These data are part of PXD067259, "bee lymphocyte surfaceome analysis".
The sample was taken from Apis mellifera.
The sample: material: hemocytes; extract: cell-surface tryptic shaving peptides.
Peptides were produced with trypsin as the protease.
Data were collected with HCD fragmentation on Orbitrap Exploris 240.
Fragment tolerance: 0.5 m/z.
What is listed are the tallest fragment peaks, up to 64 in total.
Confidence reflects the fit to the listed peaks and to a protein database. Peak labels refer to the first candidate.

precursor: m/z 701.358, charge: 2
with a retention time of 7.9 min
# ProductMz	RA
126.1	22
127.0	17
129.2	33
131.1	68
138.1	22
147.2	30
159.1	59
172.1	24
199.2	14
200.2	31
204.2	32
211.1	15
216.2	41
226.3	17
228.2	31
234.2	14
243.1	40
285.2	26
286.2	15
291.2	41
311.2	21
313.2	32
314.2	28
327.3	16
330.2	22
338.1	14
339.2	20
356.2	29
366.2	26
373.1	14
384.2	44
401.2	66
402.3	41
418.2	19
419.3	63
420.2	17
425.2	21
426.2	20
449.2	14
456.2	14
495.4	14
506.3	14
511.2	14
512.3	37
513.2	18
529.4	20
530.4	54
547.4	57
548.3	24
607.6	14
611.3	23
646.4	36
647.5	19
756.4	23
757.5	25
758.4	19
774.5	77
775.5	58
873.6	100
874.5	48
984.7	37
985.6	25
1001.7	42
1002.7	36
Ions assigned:
y1 +K 147.2
y2 +S 234.2
y3 +G 291.2
y4 +Q 419.3
y5 +Q 547.4
y6 +V 646.4
y7 +Q 774.5
y8 +V 873.6
y9 +Q 1001.7
b2 +SA 159.1
b3 +G 216.2
b4 +N 330.2
b5 +A 401.2
b8 +QVQ 756.4
y1-H2O 129.2
y7-NH3 757.5
b4-NH3 313.2
b5-NH3 384.2
b6-H2O 511.2
b6-NH3 512.3
b7-NH3 611.3
a2 131.1
b6 or y5-H2O 529.4
y4 isotope 420.2
y5 isotope 548.3
y6 isotope 647.5
y8 isotope 874.5
Ranking:
1) SAGNAQVQVQQGSK 0.99
Modified residues: none; Intensity explained: 55%; Cleavages seen: 12 of 13; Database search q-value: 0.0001; Neutral mass: 1400.701 Da; Stretches of unproven order: S1-A2